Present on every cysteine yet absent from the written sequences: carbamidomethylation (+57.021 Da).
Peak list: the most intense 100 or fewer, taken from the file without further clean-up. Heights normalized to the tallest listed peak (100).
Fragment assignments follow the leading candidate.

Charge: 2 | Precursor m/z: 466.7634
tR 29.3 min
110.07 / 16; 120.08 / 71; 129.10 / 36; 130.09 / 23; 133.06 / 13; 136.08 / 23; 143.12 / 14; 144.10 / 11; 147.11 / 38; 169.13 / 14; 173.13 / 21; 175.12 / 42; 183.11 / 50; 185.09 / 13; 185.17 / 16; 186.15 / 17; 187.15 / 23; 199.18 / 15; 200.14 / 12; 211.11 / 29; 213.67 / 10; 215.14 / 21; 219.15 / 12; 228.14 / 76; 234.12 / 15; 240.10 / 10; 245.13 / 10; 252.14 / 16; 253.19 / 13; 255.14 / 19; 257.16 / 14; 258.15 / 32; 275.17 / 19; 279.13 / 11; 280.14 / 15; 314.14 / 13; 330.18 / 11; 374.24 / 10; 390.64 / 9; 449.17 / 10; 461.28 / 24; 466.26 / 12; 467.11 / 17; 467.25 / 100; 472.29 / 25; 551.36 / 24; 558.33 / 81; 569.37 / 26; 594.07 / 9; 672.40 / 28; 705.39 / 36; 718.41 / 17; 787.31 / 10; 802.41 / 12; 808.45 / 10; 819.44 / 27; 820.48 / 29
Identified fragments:
- immonium F, 120.08
- y1-H2O, 129.10
- y1-NH3, 130.09
- y1, 147.11
- int(PS), 185.09
- a2, 200.14
- b2-NH3, 211.11
- b2, 228.14
- y2-H2O, 257.16
- y2-NH3, 258.15
- y2, 275.17
- y3, 374.24
- y4, 461.28
- y5, 558.33
- y6, 705.39
- y7-NH3, 802.41
- y7, 819.44
Shortlist: {"LNFPSVQK": "99%"}
Modified residues: none; Monoisotopic mass: 931.5127 Da; Error: -0.5 ppm; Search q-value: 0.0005; Source protein: Alpha-2-macroglobulin-like protein 1 (A2ML1, A8K2U0); Position in protein: 31-38; Order not shown by the fragments: none

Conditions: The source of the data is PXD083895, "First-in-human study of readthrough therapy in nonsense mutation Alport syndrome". Sample species: Homo sapiens. Recorded for this sample: material: laser-microdissected glomeruli from FFPE kidney biopsy. Protein digestion was performed with trypsin. The fragmentation method was HCD, and the measurements were made on Orbitrap Fusion Lumos.